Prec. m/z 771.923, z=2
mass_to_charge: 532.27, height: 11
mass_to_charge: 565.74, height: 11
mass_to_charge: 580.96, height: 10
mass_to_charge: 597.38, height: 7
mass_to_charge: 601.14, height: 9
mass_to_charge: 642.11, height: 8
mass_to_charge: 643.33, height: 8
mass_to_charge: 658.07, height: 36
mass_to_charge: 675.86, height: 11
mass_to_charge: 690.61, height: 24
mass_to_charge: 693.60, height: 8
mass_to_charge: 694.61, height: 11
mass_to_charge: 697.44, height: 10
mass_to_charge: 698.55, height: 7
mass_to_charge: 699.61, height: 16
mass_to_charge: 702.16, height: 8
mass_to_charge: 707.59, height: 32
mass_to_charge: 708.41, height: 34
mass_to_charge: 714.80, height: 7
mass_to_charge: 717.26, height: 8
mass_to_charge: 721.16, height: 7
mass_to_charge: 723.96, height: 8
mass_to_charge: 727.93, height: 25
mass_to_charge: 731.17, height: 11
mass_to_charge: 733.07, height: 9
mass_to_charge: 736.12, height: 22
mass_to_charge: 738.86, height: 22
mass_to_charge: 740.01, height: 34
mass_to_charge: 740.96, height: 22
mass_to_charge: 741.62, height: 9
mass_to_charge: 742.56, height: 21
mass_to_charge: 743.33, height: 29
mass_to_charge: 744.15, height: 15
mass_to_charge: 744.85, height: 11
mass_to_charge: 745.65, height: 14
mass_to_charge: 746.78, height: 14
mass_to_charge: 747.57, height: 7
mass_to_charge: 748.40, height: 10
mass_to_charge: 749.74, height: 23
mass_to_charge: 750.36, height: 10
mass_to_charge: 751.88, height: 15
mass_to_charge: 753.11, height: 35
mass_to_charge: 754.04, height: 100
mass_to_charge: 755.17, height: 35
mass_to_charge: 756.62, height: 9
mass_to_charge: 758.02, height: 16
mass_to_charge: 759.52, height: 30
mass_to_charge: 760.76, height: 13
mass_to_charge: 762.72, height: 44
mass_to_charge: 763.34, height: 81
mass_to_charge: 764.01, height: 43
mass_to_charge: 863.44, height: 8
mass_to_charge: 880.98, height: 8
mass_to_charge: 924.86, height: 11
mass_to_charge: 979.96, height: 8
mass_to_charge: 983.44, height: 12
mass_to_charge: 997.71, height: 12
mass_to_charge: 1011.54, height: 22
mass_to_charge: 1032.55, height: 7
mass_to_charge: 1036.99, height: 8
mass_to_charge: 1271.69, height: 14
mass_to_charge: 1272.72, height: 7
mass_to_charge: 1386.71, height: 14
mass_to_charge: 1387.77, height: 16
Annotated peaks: 532.27 is y4; 763.34 is precursor-H2O++; 1011.54 is b10; 1271.69 is b12; 1386.71 is y13
Rank 1: RPTLGGSQTLPYPR
Confidence in the match: 90%
Not ruled out: n/a
Mods: none
Share of listed intensity explained: 12%
Bond coverage: 3 of 13
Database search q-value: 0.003
From protein: Lipoxygenase (KP509_38G012900, A0A8T2Q1X5)
Measured neutral mass: 1541.831 Da
Order not fixed by the main ion series: P2-L10, P11-Y12, P13-R14

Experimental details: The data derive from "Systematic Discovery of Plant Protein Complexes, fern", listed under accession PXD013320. Sampled organism(s): Ceratopteris richardii. Sample conditions: run type: fraction series; material: frond extract; extract: native extract, size exclusion chromatography. Proteolysis: trypsin. Measurements were performed with Orbitrap Fusion as the instrument. Low-resolution MS/MS; allow 0.5 m/z on fragment masses.